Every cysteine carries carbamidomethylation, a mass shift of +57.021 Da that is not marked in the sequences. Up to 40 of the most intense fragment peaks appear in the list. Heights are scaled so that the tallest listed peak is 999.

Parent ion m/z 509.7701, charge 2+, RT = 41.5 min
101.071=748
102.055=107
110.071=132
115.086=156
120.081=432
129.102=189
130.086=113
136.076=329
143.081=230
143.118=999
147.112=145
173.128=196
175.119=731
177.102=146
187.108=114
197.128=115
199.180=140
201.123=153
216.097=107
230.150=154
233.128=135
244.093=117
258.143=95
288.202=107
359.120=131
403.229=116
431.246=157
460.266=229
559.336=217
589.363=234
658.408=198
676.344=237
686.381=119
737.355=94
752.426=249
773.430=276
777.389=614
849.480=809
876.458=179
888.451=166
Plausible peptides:
* AAVTCLLDR (confident, 99%)
Molecular formula: C42H75N13O14S
Calculated mass: 1017.5277 Da
Precursor mass error: -2.0 ppm
Explained intensity: 23%
Backbone bonds with an ion: 5 of 8
Protein: DNA replication ATP-dependent helicase/nuclease DNA2 (Dna2, Q6ZQJ5)
Location: 542-550
Stretches of unproven order: C5-L6, L7-D8
Fragment ions: 115.086 -> a2, 143.081 -> b2, 175.119 -> y1, 403.229 -> y3, 676.344 -> y5, 777.389 -> y6, 876.458 -> y7

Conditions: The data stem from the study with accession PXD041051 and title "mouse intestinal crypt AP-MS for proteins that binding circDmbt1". The sample originates from Mus musculus. Recorded for this sample: material: intestinal crypt protein extract; treatment: circDmbt1 RNA probe pull-down; extract: biotin RNA probe pull-down eluate. Digestion of the proteins employed trypsin. How were the spectra acquired? On Q Exactive, using HCD.